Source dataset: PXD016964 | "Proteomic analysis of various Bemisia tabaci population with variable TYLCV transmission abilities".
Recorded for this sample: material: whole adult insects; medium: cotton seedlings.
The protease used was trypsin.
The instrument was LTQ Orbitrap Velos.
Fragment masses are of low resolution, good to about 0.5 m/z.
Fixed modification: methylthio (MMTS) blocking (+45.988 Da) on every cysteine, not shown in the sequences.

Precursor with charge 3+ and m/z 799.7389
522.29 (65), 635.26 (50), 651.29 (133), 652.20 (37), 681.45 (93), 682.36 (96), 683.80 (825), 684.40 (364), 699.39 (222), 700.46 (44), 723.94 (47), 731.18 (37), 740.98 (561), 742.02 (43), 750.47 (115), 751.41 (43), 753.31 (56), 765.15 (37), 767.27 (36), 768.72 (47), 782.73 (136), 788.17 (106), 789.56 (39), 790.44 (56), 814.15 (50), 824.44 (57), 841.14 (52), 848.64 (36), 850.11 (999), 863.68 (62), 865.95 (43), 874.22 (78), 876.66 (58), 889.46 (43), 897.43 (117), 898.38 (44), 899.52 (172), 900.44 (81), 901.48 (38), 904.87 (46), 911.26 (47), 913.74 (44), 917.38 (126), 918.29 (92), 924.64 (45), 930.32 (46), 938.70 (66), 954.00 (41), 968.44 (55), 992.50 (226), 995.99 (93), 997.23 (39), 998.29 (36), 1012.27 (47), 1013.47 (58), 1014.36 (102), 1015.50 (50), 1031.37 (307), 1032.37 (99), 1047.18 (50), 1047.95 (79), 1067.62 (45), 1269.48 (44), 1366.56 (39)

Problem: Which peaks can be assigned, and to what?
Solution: y4 522.29 | y11++ 635.26 | y5 651.29 | y5 isotope 652.20 | b6-H2O 681.45 | b6-NH3 682.36 | y12++ 683.80 | b6 699.39 | b6 isotope 700.46 | y13++ 740.98 | y6 750.47 | y6 isotope 751.41 | b15++ 824.44 | y15++ 850.11 | y7 897.43 | y7 isotope 898.38 | y16++ or b8-H2O 899.52 | b8 917.38 | b8 isotope 918.29 | y8 968.44 | y17++ 992.50 | b9-H2O 1013.47 | b9 1031.37 | b9 isotope 1032.37

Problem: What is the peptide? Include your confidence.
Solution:
1. LNSVWVAFNPPGFAFVEFAER (prob. 99%)

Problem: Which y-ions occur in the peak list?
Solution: y4, y5, y6, y7, y8, y11, y12, y13, y15 and y17.

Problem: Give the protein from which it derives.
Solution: RRM domain-containing protein (BEMITA_LOCUS11340, A0A9P0F8W3), residues 48 to 68.